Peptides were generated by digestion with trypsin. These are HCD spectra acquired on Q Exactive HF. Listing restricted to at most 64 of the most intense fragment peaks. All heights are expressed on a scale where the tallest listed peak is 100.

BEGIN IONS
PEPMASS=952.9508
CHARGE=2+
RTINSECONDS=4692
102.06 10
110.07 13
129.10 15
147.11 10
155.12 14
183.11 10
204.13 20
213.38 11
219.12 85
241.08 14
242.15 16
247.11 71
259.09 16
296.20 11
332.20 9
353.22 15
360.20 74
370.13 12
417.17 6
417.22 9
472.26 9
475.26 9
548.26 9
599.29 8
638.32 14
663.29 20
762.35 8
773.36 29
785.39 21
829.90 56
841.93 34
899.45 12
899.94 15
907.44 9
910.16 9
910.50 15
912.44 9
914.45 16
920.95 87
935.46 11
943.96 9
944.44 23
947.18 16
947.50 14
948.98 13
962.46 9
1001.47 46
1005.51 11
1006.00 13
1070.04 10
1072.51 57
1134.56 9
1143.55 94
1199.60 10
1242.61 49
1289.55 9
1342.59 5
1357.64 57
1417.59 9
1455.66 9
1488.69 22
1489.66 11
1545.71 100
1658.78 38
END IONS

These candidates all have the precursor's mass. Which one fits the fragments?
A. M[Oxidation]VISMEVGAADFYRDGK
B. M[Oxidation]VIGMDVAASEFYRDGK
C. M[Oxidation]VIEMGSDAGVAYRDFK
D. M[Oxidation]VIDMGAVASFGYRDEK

Candidate B, M[Oxidation]VIGMDVAASEFYRDGK. Ion matches (b and y): 11 for A, 21 for B, 7 for C and 12 for D.

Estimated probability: 99%
Annotated peaks:
ion	m/z
E immonium	102.06
y1-H2O	129.10
y1	147.11
b2-CH4SO	183.11
y2	204.13
a2	219.12
int VAA	242.15
b2	247.11
b3-CH4SO	296.20
a3	332.20
b4-CH4SO	353.22
b3	360.20
y4	475.26
b5	548.26
b6-CH4SO	599.29
y5	638.32
b6	663.29
b7	762.35
y14++	773.36
y6	785.39
y15++	829.90
y7	914.45
precursor-CH4SO++	920.95
precursor-NH3++	944.44
y8	1001.47
y9	1072.51
y10	1143.55
y11	1242.61
y12	1357.64
y13	1488.69
y14	1545.71
y15	1658.78